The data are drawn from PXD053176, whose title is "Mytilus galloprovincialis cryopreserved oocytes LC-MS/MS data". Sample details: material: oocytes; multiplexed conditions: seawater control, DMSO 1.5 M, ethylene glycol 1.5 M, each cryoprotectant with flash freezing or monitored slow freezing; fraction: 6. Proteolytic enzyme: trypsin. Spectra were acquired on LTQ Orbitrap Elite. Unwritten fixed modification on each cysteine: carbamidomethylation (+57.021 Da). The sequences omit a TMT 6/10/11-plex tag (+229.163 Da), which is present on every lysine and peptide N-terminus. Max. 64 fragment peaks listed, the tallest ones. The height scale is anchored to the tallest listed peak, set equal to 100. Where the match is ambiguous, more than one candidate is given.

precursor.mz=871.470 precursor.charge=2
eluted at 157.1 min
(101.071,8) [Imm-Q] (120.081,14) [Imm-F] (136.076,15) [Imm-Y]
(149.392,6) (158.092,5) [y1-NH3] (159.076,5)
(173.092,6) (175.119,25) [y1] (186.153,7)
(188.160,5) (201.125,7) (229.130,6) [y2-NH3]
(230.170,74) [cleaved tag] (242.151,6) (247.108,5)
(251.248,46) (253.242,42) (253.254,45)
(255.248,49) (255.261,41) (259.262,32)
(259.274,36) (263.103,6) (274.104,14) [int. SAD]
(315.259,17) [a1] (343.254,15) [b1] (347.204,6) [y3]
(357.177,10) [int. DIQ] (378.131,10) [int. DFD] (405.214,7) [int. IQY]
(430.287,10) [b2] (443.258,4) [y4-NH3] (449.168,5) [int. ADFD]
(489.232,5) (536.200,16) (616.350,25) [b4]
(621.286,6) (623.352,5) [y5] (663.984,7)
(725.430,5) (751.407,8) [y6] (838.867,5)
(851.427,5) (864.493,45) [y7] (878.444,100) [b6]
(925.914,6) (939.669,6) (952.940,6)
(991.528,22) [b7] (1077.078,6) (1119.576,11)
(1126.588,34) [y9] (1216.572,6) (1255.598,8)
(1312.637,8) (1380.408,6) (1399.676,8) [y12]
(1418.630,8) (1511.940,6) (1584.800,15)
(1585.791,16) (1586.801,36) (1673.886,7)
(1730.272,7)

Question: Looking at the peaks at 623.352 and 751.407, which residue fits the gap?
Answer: The step is 128.055; glutamine (Q) has residue mass 128.059 and matches it.

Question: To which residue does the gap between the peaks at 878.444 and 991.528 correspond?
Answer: Subtraction gives 113.084, which matches the residue mass of leucine or isoleucine (L/I) (113.084).

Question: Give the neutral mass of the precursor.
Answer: The neutral mass is 1740.925 Da, from (m/z − 1.00728) × 2.

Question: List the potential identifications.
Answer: {"LSADFDIQYLTAR": "99%"}

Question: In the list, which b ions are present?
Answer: b1, b2, b4, b6 and b7.

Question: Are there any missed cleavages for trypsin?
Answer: Zero missed sites.

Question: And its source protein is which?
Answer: VWFD domain-containing protein (MGAL_10B086551, A0A8B6HLW0), residues 418 to 430; the same sequence is also encoded elsewhere (other genes: 1).

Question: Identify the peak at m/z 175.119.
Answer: m/z 175.119 represents y1, namely the last residue (R), charge 1+.